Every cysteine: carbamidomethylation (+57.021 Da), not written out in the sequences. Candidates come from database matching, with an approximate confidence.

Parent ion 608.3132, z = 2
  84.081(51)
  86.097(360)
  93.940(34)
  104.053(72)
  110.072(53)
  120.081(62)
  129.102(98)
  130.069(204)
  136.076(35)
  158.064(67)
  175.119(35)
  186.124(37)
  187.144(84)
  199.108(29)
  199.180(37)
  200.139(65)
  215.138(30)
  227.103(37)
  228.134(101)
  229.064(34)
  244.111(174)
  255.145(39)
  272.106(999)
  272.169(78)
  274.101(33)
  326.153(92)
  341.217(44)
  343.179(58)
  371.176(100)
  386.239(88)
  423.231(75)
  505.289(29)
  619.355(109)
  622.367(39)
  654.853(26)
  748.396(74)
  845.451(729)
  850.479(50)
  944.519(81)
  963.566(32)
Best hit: (+26.02)-MNVPESFLPR
Estimated confidence: 90%
Modified residues: an acetaldehyde adduct on the N-terminus
Calculated mass: 1214.6118 Da
Precursor error: +0.1 ppm
Share of listed intensity explained: 76%
Backbone bonds with an ion: 7 of 9
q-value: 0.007
Order taken from the database: S6-L8
Peak annotations:
  84.081(51) (none)
  86.097(360) (Imm-L/I)
  93.940(34) (none)
  104.053(72) (Imm-M)
  110.072(53) (none)
  120.081(62) (Imm-F)
  129.102(98) (none)
  130.069(204) (a1)
  136.076(35) (none)
  158.064(67) (b1)
  175.119(35) (y1)
  186.124(37) (none)
  187.144(84) (none)
  199.108(29) (internal PE-CO)
  199.180(37) (none)
  200.139(65) (none)
  215.138(30) (none)
  227.103(37) (internal PE)
  228.134(101) (none)
  229.064(34) (none)
  244.111(174) (a2)
  255.145(39) (y2-NH3)
  272.106(999) (b2)
  272.169(78) (y2)
  274.101(33) (none)
  326.153(92) (none)
  341.217(44) (none)
  343.179(58) (a3)
  371.176(100) (b3)
  386.239(88) (none)
  423.231(75) (y7++)
  505.289(29) (none)
  619.355(109) (y5)
  622.367(39) (none)
  654.853(26) (none)
  748.396(74) (y6)
  845.451(729) (y7)
  850.479(50) (none)
  944.519(81) (y8)
  963.566(32) (none)

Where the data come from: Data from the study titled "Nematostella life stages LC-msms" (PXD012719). Organism(s): Nematostella vectensis. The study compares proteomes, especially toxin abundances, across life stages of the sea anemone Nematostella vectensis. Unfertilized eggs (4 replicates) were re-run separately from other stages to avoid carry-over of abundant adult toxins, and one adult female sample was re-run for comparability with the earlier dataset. Enzymatic digestion was performed using trypsin. Mass spectrometer Q Exactive, fragmentation HCD.